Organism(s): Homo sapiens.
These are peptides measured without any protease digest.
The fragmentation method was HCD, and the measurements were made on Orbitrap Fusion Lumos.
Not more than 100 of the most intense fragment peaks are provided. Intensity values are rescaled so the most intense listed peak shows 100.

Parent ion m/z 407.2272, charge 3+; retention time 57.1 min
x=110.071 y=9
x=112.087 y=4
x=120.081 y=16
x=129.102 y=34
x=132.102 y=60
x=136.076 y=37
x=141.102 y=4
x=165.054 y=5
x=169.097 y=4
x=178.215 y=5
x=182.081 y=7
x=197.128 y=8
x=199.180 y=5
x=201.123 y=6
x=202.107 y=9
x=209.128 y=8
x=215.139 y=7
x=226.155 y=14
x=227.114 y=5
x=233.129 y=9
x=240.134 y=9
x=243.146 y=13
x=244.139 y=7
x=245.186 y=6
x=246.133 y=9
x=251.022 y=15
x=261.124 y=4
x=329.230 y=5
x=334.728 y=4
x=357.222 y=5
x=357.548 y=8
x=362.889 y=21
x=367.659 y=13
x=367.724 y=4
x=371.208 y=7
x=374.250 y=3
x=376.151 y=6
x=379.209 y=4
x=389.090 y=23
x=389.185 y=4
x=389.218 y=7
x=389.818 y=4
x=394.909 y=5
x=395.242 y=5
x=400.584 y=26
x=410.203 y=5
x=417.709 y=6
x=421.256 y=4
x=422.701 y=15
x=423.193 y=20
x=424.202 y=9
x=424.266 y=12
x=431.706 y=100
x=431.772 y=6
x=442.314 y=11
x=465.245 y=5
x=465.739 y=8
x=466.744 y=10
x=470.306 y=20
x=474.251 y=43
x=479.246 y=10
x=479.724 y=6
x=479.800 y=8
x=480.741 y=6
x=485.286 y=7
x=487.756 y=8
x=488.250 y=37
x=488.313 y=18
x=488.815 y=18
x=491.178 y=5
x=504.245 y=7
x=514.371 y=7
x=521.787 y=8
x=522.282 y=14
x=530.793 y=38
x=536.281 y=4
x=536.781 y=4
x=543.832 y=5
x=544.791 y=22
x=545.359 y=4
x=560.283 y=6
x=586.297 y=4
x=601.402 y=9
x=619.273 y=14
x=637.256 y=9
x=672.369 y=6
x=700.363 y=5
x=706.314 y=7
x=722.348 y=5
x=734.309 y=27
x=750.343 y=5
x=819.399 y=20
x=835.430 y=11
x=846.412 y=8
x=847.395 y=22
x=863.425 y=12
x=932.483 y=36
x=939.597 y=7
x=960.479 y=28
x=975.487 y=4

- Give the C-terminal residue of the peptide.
  L/I = leucine or isoleucine.

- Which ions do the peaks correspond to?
  132.10 (y1 +L), 245.19 (y2 +L), 514.37 (y4 +RL), 601.40 (y5 +S), 226.16 (b2 +KP), 389.22 (b3 +Y), 504.25 (b4 +D), 619.27 (b5 +D), 431.71 (b7^2 +SR), 975.49 (b8 +L), 488.25 (b8^2), 544.79 (b9^2 +L), 209.13 (b2-NH3), 371.21 (b3-H2O), 422.70 (b7-H2O^2), 423.19 (b7-NH3^2), 479.25 (b8-H2O^2), 536.28 (b9-NH3^2), 357.22 (int(SRL)), 376.15 (int(PYD)), 470.31 (int(SRLL)), 491.18 (int(PYDD)), 734.31 (int(PYDDSR)), 112.09 (R-NH3 immonium), 136.08 (Y immonium), 536.78 (b9-NH3^2 13C)

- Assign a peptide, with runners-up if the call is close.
  KPYDDSRLLL
Probability correct: 0.99

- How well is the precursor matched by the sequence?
  Against the calculated m/z of 407.2276, the error is -0.9 ppm.

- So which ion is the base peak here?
  Ion: b7^2. m/z: 431.706. Corresponds to the first 7 residues (KPYDDSR), charge 2+.

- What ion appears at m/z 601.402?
  Ion: y5. m/z: 601.402. Corresponds to the last 5 residues (SRLLL), charge 1+.

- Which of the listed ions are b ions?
  b2, b3, b4, b5, b7, b8 and b9.